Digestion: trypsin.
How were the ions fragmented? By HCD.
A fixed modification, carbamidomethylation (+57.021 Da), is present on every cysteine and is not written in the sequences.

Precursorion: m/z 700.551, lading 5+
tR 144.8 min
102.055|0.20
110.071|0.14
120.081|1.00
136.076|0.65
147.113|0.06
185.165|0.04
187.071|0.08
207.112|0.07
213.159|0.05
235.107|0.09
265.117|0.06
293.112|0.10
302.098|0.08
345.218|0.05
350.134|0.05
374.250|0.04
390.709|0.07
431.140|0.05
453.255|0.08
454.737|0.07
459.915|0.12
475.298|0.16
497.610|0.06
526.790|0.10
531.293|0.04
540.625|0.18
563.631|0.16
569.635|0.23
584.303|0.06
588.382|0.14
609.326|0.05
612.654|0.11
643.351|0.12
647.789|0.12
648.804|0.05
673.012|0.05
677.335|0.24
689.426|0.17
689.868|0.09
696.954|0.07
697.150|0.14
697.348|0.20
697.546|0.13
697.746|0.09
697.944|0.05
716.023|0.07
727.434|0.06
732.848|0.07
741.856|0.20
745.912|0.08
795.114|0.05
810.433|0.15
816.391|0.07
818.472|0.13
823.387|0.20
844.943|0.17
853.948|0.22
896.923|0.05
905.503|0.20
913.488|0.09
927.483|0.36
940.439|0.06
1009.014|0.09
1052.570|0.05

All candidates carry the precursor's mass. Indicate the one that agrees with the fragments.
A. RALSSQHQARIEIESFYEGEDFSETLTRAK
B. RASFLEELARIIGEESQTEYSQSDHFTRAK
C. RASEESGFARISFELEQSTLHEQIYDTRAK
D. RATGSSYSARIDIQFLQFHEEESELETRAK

A
Number of matched b and y ions: 32 for A, 3 for B, 3 for C and 4 for D.

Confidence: almost certain, 99%
Assigned peaks: 147.113 y1+, 374.250 y3+, 475.298 y4+, 588.382 y5+, 689.426 y6+, 345.218 y6++, 818.472 y7+, 905.503 y8+, 453.255 y8++, 1052.570 y9+, 526.790 y9++, 584.303 y10++, 677.335 y12++, 741.856 y13++, 823.387 y14++, 896.923 y15++, 940.439 y16++, 643.351 b6+, 390.709 b7++, 454.737 b8++, 459.915 b12+++, 745.912 b13++, 497.610 b13+++, 810.433 b14++, 540.625 b14+++, 853.948 b15++, 569.635 b15+++, 927.483 b16++, 1009.014 b17++, 673.012 b17+++, 716.023 b18+++, 816.391 b21+++, 732.848 y13-H2O++, 844.943 b15-H2O++, 696.954 parent-H2O^5, 697.150 parent-NH3^5, 187.071 internal EG, 207.112 internal SF-CO, 235.107 internal SF, 265.117 internal YE-CO, 293.112 internal YE, 302.098 internal GED, 350.134 internal YEG, 431.140 internal EGED, 102.055 imm(E), 110.071 imm(H), 120.081 imm(F), 136.076 imm(Y), 697.348 parent-NH3^5 isotope, 697.546 parent-NH3^5 2nd isotope, 697.746 parent-NH3^5 3rd isotope